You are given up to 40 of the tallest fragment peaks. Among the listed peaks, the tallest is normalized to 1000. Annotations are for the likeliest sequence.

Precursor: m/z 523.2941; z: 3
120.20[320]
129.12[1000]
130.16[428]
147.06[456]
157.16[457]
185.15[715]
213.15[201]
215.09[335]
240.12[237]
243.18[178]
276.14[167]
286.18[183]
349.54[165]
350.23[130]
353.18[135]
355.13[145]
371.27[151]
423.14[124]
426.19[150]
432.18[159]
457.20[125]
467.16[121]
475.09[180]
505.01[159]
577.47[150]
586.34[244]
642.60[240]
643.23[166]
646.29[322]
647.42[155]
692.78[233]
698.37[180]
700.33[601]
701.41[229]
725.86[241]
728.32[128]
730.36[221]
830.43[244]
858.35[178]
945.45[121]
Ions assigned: y1 +K = 147.06, y4 +EAQ = 475.09, y6 +PK = 700.33, y11 2+ = 642.60, y12 2+ +V = 692.78, y13 2+ +A = 728.32, b2 +LA = 185.15, y1-H2O = 129.12, y10-H2O 2+ = 577.47, a2 = 157.16, y8 2+ or y4-H2O = 457.20, y10 2+ or y5-NH3 = 586.34, y6 iso1 = 701.41
Suggested sequence: LAVLEENVPKEAQK
Certainty: near certain
Formula: C69H118N18O23
Calculated mass: 1566.8617 Da
Precursor error: -0.8 ppm
Intensity explained: 47%
Cleavages seen: 6 of 13
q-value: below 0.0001
Source protein: Cyclin B1 S homeolog (ccnb1.S, Q6IR86)
Residues: 70-83
Precursor neutral mass: 1566.860 Da

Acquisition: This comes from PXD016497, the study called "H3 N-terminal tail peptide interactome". Sample: Xenopus laevis. The sample: material: egg extract; extract: biotinylated H3.3 N-terminal tail peptide pull-down, streptavidin beads. Peptides were generated by digestion with trypsin. Acquisition: HCD on Orbitrap Fusion. The fragment scans are low resolution (about ±0.5 m/z).